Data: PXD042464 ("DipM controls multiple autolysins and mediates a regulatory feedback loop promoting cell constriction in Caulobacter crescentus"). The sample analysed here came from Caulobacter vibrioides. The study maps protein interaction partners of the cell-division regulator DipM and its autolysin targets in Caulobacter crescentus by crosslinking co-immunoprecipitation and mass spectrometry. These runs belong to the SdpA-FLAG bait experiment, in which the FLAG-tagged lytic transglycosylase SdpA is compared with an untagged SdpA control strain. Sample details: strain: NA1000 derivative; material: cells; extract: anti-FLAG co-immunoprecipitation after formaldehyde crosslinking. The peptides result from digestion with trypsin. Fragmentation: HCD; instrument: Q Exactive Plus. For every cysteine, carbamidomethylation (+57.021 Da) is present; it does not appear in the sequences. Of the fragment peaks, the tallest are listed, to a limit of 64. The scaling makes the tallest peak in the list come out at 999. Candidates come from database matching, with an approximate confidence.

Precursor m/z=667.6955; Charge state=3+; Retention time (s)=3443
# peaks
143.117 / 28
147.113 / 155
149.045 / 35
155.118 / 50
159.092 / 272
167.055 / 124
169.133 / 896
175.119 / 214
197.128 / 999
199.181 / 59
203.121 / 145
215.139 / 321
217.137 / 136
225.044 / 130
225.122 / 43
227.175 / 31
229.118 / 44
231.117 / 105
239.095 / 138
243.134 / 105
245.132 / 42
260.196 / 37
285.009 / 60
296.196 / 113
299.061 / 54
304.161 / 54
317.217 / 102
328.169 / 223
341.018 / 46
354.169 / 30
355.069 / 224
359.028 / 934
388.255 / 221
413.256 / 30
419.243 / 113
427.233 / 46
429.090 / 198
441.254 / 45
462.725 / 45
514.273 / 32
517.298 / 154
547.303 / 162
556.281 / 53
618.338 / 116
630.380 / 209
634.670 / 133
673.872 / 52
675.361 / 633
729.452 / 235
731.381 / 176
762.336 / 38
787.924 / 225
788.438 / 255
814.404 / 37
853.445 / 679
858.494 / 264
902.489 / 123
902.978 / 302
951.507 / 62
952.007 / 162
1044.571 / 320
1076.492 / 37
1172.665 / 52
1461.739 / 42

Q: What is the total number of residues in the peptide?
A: Number of residues: 18.

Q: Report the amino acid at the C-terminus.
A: The residue is lysine (K).

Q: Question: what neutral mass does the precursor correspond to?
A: In daltons, 2000.065, from (m/z − 1.00728) × 3.

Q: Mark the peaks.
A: 147.113 (y1), 260.196 (y2), 317.217 (y3), 388.255 (y4), 517.298 (y5), 630.380 (y6), 729.452 (y7), 858.494 (y8), 1044.571 (y9), 1172.665 (y10), 673.872 (y12++), 1461.739 (y13), 731.381 (y13++), 787.924 (y14++), 853.445 (y15++), 902.978 (y16++), 951.507 (y17++), 634.670 (y17+++), 197.128 (b2), 296.196 (b3), 427.233 (b4), 514.273 (y9-NH3++), 169.133 (a2), 203.121 (VM-CO internal), 215.139 (IE-CO internal), 217.137 (MI-CO internal), 225.122 (IE-H2O internal), 229.118 (ID internal), 231.117 (VM internal), 243.134 (IE internal), 245.132 (MI internal), 328.169 (PVM internal), 441.254 (PVMI internal), 556.281 (PVMID internal), 159.092 (W immonium)

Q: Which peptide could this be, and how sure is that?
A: VPVMIDSSKWEVIEAGLK
Probability correct: 99%
Other candidates: none found